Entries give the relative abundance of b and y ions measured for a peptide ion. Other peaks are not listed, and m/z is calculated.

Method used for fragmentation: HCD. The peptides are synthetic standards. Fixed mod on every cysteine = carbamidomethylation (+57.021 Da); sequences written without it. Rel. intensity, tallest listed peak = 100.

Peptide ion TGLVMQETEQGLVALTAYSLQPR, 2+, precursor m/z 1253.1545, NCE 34
{159.076, 16.4%} b2
{175.119, 76.0%} y1
{272.160, 90.7%} b3
{272.172, 49.5%} y2
{371.229, 29.5%} b4
{400.230, 23.0%} y3
{600.346, 50.3%} y5
{763.410, 43.5%} y6
{834.447, 44.8%} y7
{935.495, 62.9%} y8
{1048.579, 40.0%} y9
{1119.616, 100.0%} y10
{1218.684, 86.2%} y11
{1331.768, 22.8%} y12
{1388.790, 68.2%} y13
{1516.848, 27.1%} y14
{1746.938, 28.5%} y16

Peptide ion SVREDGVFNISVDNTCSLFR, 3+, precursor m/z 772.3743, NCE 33
{175.119, 50.1%} y1
{187.108, 10.8%} b2
{322.187, 7.8%} y2
{435.271, 6.2%} y3
{522.303, 12.2%} y4
{559.285, 10.3%} b10++
{587.278, 18.3%} b5
{644.300, 10.8%} b6
{682.334, 20.6%} y5
{743.368, 75.2%} b7
{783.382, 66.9%} y6
{890.437, 60.0%} b8
{897.410, 63.7%} b16++
{897.425, 63.7%} y7
{986.957, 9.0%} y17++
{1004.480, 100.0%} b9
{1012.452, 72.0%} y8
{1111.520, 30.7%} y9
{1198.552, 70.0%} y10
{1204.596, 9.7%} b11

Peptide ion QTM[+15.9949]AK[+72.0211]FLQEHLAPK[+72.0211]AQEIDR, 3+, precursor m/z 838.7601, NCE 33
{175.119, 50.9%} y1
{202.119, 5.6%} y3++
{230.114, 8.0%} b2
{377.149, 2.7%} b3
{403.230, 2.7%} y3
{448.186, 9.6%} b4
{514.772, 15.4%} y8++
{532.273, 3.9%} y4
{675.362, 7.0%} y11++
{731.368, 12.0%} y6
{743.872, 5.5%} b12++
{860.455, 11.6%} y14++
{933.989, 16.7%} y15++
{1028.537, 100.0%} y8
{1034.047, 11.9%} y16++
{1069.566, 11.3%} y17++
{1099.574, 63.2%} y9
{1143.083, 6.8%} y18++
{1212.658, 28.0%} y10
{1349.717, 13.0%} y11
{1478.760, 4.5%} y12

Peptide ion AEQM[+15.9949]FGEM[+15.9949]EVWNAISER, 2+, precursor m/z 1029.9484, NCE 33
{175.119, 33.9%} y1
{201.087, 17.5%} b2
{304.162, 8.4%} y2
{329.146, 33.2%} b3
{391.194, 73.5%} y3
{476.181, 25.4%} b4
{504.278, 31.9%} y4
{575.315, 27.1%} y5
{623.249, 5.0%} b5
{689.358, 53.0%} y6
{809.313, 3.8%} b7
{875.437, 100.0%} y7
{974.505, 35.5%} y8
{1103.548, 34.1%} y9
{1250.583, 20.3%} y10
{1379.626, 7.4%} y11
{1436.647, 42.8%} y12
{1583.716, 24.1%} y13

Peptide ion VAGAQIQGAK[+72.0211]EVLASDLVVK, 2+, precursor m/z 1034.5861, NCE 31
{147.113, 20.7%} y1
{171.113, 1.6%} b2
{228.134, 38.2%} b3
{246.181, 32.0%} y2
{299.171, 32.8%} b4
{345.250, 27.3%} y3
{427.230, 87.9%} b5
{458.334, 7.7%} y4
{540.314, 64.9%} b6
{563.299, 3.1%} b11++
{573.361, 11.0%} y5
{612.833, 5.5%} b12++
{660.393, 24.3%} y6
{668.373, 35.6%} b7
{669.375, 15.5%} b13++
{704.893, 6.3%} b14++
{725.394, 11.1%} b8
{731.430, 44.5%} y7
{764.933, 2.1%} y14++
{796.431, 14.8%} b9
{844.514, 47.9%} y8
{885.504, 3.4%} y16++
{943.582, 32.0%} y9
{996.547, 11.0%} b10
{1072.625, 38.0%} y10
{1125.590, 9.8%} b11
{1224.658, 7.1%} b12
{1272.741, 37.0%} y11
{1337.742, 2.1%} b13
{1343.778, 29.0%} y12
{1400.800, 100.0%} y13
{1495.812, 0.7%} b15
{1528.858, 64.1%} y14
{1641.942, 24.3%} y15
{1723.922, 0.8%} b17
{1770.001, 3.1%} y16